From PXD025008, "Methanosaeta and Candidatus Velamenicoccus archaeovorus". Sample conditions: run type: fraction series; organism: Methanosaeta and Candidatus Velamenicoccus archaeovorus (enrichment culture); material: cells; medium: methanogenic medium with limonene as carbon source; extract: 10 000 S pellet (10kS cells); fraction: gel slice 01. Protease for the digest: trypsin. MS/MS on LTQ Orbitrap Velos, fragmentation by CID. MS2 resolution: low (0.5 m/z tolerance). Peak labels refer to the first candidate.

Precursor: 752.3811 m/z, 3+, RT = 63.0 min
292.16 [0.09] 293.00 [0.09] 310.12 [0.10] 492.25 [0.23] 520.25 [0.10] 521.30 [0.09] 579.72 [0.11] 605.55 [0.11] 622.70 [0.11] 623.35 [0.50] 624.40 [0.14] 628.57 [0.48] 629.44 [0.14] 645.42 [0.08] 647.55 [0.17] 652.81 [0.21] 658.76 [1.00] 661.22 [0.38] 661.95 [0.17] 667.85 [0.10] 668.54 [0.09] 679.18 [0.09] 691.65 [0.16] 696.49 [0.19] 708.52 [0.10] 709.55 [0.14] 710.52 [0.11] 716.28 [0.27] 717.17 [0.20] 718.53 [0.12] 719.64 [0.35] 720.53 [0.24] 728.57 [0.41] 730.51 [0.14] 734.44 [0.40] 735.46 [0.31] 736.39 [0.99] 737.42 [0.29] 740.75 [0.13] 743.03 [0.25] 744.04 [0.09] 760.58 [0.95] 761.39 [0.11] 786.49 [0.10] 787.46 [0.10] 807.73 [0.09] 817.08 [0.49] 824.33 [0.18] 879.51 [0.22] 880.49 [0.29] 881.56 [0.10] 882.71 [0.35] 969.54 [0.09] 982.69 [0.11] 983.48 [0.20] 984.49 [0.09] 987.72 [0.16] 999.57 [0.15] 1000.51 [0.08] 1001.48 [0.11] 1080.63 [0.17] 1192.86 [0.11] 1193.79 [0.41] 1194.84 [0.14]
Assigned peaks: 492.25 b(5), 623.35 b(6), 624.40 b(6) M+1, 645.42 y(11)++, 658.76 y(17)+++, 716.28 b(13)++, 736.39 b(7), 737.42 b(7) M+1, 760.58 y(13)++, 817.08 y(14)++, 824.33 y(7), 882.71 y(15)++, 987.72 y(17)++
What it could be:
  [-17.0265]-QAVPLMITERPLVGTDM[+15.9949]EQK: very likely, 90%
Mods: cyclisation to pyroglutamate on the N-terminus and oxidation on M17 | Elemental formula: C97H163N25O32S2 | Share of listed intensity explained: 40% | Cleavages seen: 6 of 19 | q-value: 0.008 | Neutral mass: 2254.121 Da | Residues the ladder does not order: Q1-V3, P4-L5, T8-E9, R10-V13, G14-K20